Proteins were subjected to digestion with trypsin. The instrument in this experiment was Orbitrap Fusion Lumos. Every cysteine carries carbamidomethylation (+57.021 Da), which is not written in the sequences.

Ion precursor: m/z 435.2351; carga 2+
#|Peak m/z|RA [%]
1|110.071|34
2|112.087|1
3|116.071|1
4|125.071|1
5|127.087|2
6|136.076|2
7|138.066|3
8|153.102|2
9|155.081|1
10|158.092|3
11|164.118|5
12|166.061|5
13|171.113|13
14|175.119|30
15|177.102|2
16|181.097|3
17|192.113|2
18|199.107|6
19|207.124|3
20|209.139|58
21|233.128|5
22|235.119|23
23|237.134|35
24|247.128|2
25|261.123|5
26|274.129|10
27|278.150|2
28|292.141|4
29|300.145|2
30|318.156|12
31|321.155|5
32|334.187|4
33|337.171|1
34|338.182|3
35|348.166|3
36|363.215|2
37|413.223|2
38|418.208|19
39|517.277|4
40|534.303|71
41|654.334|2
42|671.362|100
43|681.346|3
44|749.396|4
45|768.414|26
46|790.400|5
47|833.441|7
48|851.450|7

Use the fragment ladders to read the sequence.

A precursor at m/z 435.2351 with charge 2+ means a neutral mass of 868.456 Da.

The y series is read from the C-terminus and starts from water plus a proton (19.018):
y1 175.119: +156.101 = R
y2 338.182: +163.063 = Y
y4 534.303: +196.121 = possibly P + V
y5 671.362: +137.059 = H
y6 768.414: +97.052 = P
From: last y ion; to: whole peptide (MH+); difference: 101.05 = T

What the steps support is TPH[196.121 Da]YR; they leave the rest open.

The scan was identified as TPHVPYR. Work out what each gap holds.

196.121: VP, 196.121 by calculation
Calculated mass 868.456 Da; observed 868.456 Da.

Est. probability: 99%
Explained peaks: 175.12 = y1 | 338.18 = y2 | 534.30 = y4 | 671.36 = y5 | 768.41 = y6 | 199.11 = b2 | 158.09 = y1-NH3 | 321.16 = y2-NH3 | 418.21 = y3-NH3 | 517.28 = y4-NH3 | 654.33 = y5-NH3 | 181.10 = b2-H2O | 318.16 = b3-H2O | 171.11 = a2 | 207.12 = PH-CO internal | 209.14 = HV-CO internal | 233.13 = PY-CO internal | 235.12 = PH internal | 237.13 = HV internal | 261.12 = PY internal | 334.19 = PHV internal | 110.07 = imm. H | 112.09 = imm. R-NH3 | 136.08 = imm. Y